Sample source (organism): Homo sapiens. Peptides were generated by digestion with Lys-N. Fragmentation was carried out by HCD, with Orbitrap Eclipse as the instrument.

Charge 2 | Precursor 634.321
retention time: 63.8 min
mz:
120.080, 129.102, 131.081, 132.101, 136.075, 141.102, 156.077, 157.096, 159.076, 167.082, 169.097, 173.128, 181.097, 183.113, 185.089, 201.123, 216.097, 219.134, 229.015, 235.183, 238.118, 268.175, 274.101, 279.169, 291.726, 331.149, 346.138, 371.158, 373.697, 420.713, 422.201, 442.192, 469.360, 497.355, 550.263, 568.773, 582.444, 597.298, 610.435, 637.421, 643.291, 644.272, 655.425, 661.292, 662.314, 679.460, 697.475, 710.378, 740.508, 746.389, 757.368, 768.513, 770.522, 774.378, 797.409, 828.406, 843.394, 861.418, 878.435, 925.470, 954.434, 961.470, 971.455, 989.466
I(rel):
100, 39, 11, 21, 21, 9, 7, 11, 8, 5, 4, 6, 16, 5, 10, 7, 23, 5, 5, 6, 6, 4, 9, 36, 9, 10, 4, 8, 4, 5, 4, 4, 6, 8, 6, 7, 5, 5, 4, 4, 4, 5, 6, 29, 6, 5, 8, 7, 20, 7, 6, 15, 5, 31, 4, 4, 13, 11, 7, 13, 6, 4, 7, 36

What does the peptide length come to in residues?
10 residues in total.

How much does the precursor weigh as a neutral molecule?
Result 1266.627 Da; calc: (m/z − 1.00728) × 2.

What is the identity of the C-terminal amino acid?
Leucine or isoleucine, L/I.

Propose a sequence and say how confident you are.
KQM[Oxidation]EQISQFL - 99%

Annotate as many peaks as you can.
132.101: y1, 279.169: y2, 661.292: b5, 331.149: b5++, 774.378: b6, 861.418: b7, 989.466: b8, 568.773: b9++, 597.298: b5-CH4SO, 643.291: b5-H2O, 644.272: b5-NH3, 710.378: b6-CH4SO, 797.409: b7-CH4SO, 843.394: b7-H2O, 422.201: b7-H2O++, 925.470: b8-CH4SO, 971.455: b8-H2O, 961.470: a8, 173.128: IS-CO internal, 183.113: IS-H2O internal, 201.123: IS internal, 216.097: SQ internal, 120.080: imm F